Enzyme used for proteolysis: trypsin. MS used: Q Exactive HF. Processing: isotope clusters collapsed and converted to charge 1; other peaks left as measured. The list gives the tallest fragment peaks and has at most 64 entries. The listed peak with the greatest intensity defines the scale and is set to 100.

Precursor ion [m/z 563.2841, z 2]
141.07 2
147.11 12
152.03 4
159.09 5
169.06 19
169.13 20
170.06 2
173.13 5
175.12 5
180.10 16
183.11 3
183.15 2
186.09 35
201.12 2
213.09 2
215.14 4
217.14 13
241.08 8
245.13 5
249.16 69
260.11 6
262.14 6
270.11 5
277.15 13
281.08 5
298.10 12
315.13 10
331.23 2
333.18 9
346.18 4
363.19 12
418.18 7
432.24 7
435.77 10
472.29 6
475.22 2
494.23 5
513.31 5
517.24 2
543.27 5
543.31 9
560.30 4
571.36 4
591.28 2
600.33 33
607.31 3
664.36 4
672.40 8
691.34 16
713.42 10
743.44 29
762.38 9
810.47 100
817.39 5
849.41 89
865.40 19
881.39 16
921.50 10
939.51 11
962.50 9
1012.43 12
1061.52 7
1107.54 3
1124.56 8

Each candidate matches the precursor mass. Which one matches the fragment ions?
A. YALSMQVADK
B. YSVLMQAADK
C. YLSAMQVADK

The answer is C. Matched fragment ions of the b and y series: 8 for A, 4 for B and 11 for C.

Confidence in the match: 99%
Identified fragments: {"147.11": "y1", "249.16": "a2", "262.14": "y2", "277.15": "b2", "333.18": "y3", "346.18": "y6++", "418.18": "int SAMQ", "432.24": "y4", "543.27": "y5-NH3", "560.30": "y5", "691.34": "y6", "762.38": "y7", "849.41": "y8", "962.50": "y9"}